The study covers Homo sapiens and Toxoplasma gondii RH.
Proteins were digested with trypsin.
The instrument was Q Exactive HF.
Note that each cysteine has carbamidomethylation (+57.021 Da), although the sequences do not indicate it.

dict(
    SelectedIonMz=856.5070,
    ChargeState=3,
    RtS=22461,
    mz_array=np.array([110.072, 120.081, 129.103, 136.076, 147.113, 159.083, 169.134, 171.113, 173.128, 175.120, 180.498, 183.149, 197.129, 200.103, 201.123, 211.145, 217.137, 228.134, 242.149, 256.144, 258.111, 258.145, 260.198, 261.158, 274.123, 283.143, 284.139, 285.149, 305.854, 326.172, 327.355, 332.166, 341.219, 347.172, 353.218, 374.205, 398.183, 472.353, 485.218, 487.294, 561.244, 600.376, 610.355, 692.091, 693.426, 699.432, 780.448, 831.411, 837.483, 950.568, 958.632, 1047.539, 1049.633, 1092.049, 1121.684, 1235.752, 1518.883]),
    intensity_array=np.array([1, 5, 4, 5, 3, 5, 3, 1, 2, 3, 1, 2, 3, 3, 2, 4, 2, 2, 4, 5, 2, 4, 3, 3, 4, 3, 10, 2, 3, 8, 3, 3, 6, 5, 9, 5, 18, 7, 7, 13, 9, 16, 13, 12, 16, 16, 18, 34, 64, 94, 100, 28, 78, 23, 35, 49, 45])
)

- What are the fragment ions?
  958.632	y8
950.568	b10
1049.633	b11
837.483	b9
1235.752	y10
1518.883	y12
1121.684	y9
398.183	int PWN
780.448	b8
600.376	int PLYLL
610.355	b6
487.294	int PLYL
284.139	int PW
353.218	int PVGV
561.244	int PWNY
326.172	int EPV
472.353	y4
341.219	int VAGI
374.205	int YPL
136.076	imm. Y
256.144	b5++
258.145	b2
129.103	y1-H2O
242.149	int AGI
211.145	int PL
260.198	y2
197.129	int PV
147.113	y1
169.134	int PV-CO
183.149	int PL-CO
228.134	int VAG
171.113	int VA

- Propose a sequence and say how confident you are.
  KEPVGVVAGIVPWNYPLYLLVLK 99%